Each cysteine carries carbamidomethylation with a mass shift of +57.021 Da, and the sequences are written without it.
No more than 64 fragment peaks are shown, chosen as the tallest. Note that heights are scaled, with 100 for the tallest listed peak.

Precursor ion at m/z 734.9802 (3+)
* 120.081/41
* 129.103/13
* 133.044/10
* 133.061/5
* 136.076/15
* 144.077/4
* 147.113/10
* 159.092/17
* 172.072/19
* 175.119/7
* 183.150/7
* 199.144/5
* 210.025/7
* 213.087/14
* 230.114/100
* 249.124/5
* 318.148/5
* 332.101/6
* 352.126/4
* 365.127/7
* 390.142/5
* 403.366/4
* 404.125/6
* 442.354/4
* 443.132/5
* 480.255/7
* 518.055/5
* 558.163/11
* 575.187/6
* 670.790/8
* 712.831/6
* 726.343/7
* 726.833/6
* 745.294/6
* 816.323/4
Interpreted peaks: y1+ +N 133.061; y2+ +P 230.114; y3+ +C 390.142; b1+ +(carb)-Q 172.072; b2+ +C 332.101; b4+ +QD 575.187; b6+ +LG 745.294; b7+ +A 816.323; y2-NH3+ 213.087; b3-NH3+ 443.132; b4-NH3+ 558.163; a1+ 144.077; internal VV 199.144; internal FT 249.124; internal SMV 318.148; internal FGC 365.127; internal CQD 404.125; imm. F 120.081; imm. C(cam) 133.044
Candidates:
1. (carb)-QCQDLGAFTESMVVFGCPN: 0.40
2. another sequence or form: 0.60

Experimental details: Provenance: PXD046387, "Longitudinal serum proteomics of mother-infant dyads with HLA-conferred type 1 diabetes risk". Sample origin: Homo sapiens. Sample details: material: cord blood serum; clinical group: HLA-conferred type 1 diabetes risk; time: birth. The digesting enzyme was trypsin. Setup: Q Exactive HF, HCD.